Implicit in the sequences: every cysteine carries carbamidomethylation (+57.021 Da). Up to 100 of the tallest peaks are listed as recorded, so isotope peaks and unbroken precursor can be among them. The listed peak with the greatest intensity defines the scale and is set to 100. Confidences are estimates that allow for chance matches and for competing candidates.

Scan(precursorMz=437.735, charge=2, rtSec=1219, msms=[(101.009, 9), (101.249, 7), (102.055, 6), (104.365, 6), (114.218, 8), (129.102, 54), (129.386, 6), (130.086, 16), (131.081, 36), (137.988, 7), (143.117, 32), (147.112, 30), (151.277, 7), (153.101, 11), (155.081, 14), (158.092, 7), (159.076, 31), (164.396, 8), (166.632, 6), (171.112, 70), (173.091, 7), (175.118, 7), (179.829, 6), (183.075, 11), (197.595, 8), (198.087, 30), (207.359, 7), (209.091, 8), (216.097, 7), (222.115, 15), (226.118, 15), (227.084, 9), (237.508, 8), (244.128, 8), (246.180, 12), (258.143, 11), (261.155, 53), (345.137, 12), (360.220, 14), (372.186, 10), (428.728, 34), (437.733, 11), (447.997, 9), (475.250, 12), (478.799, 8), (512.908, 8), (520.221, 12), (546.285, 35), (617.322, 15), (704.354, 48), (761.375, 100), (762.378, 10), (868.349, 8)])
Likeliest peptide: IGSAADVNK
Match confidence: confident
Other candidates: n/a
Chemical formula: C36H63N11O14; Theoretical neutral mass: 873.4556 Da; Share of listed intensity explained: 74%; From protein: BMA-MAG-1 (Bma-mag-1, A0A0K0JID9); Location: 108-116; Taxon: Brugia malayi; Neutral mass: 873.455 Da; Order not fixed by the main ion series: none
Annotation: y1-H2O 129.10 | y1-NH3 130.09 | internal SA-CO 131.08 | a2 143.12 | y1 147.11 | b2-H2O 153.10 | internal SA 159.08 | b2 171.11 | internal GSA-H2O 198.09 | internal GSA 216.10 | y2-NH3 244.13 | b3 258.14 | y2 261.16 | internal SAAD 345.14 | y3 360.22 | y8-H2O^2 372.19 | precursor-H2O^2 428.73 | precursor^2 437.73 | y4 475.25 | y5 546.29 | y6 617.32 | y7 704.35 | y8 761.38 | y8 iso1 762.38

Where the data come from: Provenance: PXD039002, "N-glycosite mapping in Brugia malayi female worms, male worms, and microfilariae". This sample is of Brugia malayi origin. Experimental condition: material: whole worms; time: adult female; treatment: PNGase F deglycosylation in 18O water; extract: total tryptic peptides (no enrichment). The sample was digested using trypsin. Setup: Q Exactive, HCD.